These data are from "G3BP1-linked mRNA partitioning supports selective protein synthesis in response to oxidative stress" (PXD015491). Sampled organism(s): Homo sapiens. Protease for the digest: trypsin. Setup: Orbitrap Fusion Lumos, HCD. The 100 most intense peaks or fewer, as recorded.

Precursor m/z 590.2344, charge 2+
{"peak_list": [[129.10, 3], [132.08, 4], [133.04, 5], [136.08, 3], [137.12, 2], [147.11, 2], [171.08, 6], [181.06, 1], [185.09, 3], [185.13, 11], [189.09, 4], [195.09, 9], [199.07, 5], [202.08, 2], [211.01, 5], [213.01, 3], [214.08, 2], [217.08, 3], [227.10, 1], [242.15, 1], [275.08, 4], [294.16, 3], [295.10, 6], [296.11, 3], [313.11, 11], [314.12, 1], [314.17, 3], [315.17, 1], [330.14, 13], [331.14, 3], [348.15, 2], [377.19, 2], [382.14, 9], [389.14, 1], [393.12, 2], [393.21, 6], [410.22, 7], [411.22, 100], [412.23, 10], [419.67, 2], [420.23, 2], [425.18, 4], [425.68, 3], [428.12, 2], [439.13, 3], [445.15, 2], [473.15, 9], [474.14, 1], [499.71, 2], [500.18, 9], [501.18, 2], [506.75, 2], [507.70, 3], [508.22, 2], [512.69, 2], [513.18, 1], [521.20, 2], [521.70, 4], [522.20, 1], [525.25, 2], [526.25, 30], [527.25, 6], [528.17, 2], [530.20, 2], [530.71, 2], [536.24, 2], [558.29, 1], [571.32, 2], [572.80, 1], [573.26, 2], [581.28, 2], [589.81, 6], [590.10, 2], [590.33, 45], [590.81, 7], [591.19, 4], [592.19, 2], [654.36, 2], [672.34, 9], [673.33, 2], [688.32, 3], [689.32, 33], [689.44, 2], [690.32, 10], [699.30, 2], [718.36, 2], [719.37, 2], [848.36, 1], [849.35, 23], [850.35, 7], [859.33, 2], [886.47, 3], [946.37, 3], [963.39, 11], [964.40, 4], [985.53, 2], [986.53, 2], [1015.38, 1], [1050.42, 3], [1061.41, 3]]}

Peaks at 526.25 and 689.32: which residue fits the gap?
Peak-to-peak difference 163.07; matches tyrosine (Y), residue mass 163.06.

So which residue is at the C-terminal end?
Arginine (R).

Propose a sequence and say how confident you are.
* ESNC[+57.0215]YDPER[+10.0083] (confidence 0.99)

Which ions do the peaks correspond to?
y1 +R[+10.0083] at 185.13, y2 +E at 314.17, y3 +P at 411.22, y4 +D at 526.25, y5 +Y at 689.32, y6 +C[+57.0215] at 849.35, y6²⁺ at 425.18, y7 +N at 963.39, y8 +S at 1050.42, b2 +ES at 217.08, y3-H2O at 393.21, y7-NH3 at 946.37, b2-H2O at 199.07, b3-H2O at 313.11, b4-H2O at 473.15, a2 at 189.09, internal SN at 202.08, internal PE at 227.10, internal NC[+57.0215] at 275.08, internal C[+57.0215]YD at 439.13, C(cam) immonium at 133.04, Y immonium at 136.08, b3-H2O 13C at 314.12, y3 13C at 412.23, y6²⁺ 13C at 425.68, y4 13C at 527.25, y5 13C at 690.32, y6 13C at 850.35, y7 13C at 964.40

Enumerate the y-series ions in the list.
y1, y2, y3, y4, y5, y6, y7 and y8.

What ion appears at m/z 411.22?
Peak at m/z 411.22, assigned y3: the last 3 residues (PER), charge 1+.

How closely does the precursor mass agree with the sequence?
Calculated m/z 590.2342 implies an error of +0.4 ppm.